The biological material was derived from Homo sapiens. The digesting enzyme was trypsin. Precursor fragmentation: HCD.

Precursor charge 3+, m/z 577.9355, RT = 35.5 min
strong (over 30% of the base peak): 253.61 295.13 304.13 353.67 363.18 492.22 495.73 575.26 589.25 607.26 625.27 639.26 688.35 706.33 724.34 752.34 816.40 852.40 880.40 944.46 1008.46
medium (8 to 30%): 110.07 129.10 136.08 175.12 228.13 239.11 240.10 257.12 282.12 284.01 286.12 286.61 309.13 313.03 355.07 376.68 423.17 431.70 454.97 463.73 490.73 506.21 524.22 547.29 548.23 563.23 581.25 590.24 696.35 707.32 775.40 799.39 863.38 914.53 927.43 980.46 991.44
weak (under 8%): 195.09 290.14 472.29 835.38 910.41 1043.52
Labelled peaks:
175.12: y1
363.18: y3
492.22: y4
639.26: y5
752.34: y6
376.68: y6^2
880.40: y7
1008.46: y8
195.09: b2
309.13: b3
423.17: b4
524.22: b5
625.27: b6
724.34: b7
852.40: b8
980.46: b9
490.73: b9^2
575.26: y5-CH4SO
688.35: y6-CH4SO
816.40: y7-CH4SO
863.38: y7-NH3
431.70: y7-H2O^2
944.46: y8-CH4SO
991.44: y8-NH3
495.73: y8-H2O^2
1043.52: y9-CH4SO
506.21: b5-H2O
253.61: b5-H2O^2
607.26: b6-H2O
304.13: b6-H2O^2
706.33: b7-H2O
353.67: b7-H2O^2
696.35: a7
228.13: internal VQ
257.12: internal QQ
110.07: immonium H
Top candidate: HGNNTTVQQIM(+15.99)EGMR
ID confidence: firm, 99%
Alternatives: nothing close
Molecular formula: C68H114N24O25S2
Monoisotopic mass: 1730.7828 Da
Source protein: Krev interaction trapped protein 1 (KRIT1, O00522)
Location: 438-452
Organism: Homo sapiens
Precursor neutral mass: 1730.785 Da